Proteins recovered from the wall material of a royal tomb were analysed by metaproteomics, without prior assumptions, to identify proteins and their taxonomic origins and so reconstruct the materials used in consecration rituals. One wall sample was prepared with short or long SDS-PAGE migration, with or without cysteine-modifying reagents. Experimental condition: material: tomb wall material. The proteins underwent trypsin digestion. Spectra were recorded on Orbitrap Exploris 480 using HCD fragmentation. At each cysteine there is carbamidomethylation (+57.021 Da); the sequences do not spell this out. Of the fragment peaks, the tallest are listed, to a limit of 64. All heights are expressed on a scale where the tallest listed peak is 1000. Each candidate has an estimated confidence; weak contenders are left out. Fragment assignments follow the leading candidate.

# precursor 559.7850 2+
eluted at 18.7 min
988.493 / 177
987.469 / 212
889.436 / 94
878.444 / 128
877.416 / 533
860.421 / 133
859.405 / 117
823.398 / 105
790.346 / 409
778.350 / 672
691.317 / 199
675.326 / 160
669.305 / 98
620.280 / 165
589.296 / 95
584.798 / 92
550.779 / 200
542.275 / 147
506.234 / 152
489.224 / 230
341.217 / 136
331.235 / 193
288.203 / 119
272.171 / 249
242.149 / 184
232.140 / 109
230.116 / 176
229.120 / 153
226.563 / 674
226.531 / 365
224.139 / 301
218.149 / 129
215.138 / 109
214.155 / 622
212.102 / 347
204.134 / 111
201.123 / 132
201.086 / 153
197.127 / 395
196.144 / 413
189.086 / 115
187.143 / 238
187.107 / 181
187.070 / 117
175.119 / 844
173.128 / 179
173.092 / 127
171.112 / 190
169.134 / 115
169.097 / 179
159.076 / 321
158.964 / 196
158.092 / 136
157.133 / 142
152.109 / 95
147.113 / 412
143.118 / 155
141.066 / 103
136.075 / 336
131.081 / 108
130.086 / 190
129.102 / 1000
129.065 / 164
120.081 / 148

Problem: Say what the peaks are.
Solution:
| m/z | ion |
|---|---|
| 147.113 | y(1) |
| 506.234 | y(5) |
| 620.280 | y(6) |
| 691.317 | y(7) |
| 778.350 | y(8) |
| 877.416 | y(9) |
| 242.149 | b(2) |
| 341.217 | b(3) |
| 129.102 | y(1)-H2O |
| 130.086 | y(1)-NH3 |
| 859.405 | y(9)-H2O |
| 224.139 | b(2)-H2O |
| 823.398 | b(9)-H2O |
| 214.155 | a(2) |
| 550.779 | parent-H2O^2 |

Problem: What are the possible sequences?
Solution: QLVSANGGNMK
Certainty: 0.99

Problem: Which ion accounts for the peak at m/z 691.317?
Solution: The peak at m/z 691.317 comes from y(7), that is, the last 7 residues (ANGGNMK), charge 1+.

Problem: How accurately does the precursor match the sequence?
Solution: The theoretical m/z is 559.7848, which gives an error of +0.4 ppm.

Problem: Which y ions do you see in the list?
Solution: y1, y5, y6, y7, y8 and y9.

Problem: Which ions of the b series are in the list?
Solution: b2 and b3.